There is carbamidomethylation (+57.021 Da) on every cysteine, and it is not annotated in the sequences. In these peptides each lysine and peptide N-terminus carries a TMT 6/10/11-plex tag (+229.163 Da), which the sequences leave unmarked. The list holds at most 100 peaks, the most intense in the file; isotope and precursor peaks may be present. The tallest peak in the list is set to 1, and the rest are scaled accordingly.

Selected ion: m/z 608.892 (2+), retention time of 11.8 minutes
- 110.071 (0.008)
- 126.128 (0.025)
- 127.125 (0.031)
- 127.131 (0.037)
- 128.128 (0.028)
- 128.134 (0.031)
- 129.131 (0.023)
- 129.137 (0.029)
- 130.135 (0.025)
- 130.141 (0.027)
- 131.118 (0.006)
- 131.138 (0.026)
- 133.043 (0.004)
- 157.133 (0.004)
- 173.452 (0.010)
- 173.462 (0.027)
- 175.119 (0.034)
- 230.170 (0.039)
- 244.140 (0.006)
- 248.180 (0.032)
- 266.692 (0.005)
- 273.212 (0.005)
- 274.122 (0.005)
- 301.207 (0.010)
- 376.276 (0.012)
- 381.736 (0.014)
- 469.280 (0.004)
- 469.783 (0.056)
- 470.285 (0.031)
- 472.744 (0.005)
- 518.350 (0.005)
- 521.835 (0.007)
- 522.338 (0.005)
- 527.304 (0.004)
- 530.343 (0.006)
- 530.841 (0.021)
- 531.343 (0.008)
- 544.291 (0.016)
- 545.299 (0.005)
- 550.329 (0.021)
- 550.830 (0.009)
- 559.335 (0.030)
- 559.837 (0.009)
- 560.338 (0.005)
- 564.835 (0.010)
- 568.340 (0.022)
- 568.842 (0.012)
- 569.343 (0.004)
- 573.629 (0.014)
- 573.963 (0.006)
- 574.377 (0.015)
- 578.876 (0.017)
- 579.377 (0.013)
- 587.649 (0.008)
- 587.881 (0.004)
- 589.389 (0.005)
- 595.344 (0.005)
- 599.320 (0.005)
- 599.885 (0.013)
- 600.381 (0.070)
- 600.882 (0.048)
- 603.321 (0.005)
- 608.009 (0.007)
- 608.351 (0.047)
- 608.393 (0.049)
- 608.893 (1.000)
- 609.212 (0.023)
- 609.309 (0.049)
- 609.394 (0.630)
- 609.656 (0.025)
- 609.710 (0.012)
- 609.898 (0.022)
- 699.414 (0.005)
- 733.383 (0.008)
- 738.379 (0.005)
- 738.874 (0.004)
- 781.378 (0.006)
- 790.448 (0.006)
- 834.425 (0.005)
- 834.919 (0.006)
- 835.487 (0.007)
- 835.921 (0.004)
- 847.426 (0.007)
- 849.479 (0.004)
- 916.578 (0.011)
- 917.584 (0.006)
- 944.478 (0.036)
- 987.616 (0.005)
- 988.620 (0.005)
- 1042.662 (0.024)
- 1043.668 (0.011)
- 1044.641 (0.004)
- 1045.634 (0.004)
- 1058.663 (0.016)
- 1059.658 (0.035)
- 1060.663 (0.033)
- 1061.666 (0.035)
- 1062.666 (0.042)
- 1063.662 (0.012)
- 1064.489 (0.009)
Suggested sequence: AAIKAER (99%)
Monoisotopic mass: 1215.7705 Da
Share of listed intensity explained: 68%
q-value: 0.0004
Source protein: Outer dynein arm-docking complex subunit 2 (ODAD2, Q5T2S8)
Taxon: Homo sapiens
Stretches of unproven order: A2-E6
Peak assignments:
reporter ion: 126.128
reporter ion: 127.125
reporter ion: 127.131
reporter ion: 128.128
reporter ion: 128.134
reporter ion: 129.131
reporter ion: 129.137
reporter ion: 130.135
reporter ion: 130.141
reporter ion: 131.138
y1: 175.119
tag ion: 230.170
a1: 273.212
b1: 301.207
b6^2: 521.835
b6^2+i: 522.338
prec-H2O^2: 599.885
prec-NH3^2: 600.381
prec-NH3^2+i: 600.882
prec^2: 608.893
prec^2+i: 609.394
prec^2+2i: 609.898
y6: 916.578
y6+i: 917.584
b6: 1042.662
b6+i: 1043.668

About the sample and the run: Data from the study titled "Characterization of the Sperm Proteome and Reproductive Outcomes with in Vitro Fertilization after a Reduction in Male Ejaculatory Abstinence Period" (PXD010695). Sample from Homo sapiens. Conditions of this sample: material: sperm from semen; clinical group: normal. enzyme=trypsin. These are HCD spectra acquired on Orbitrap Fusion.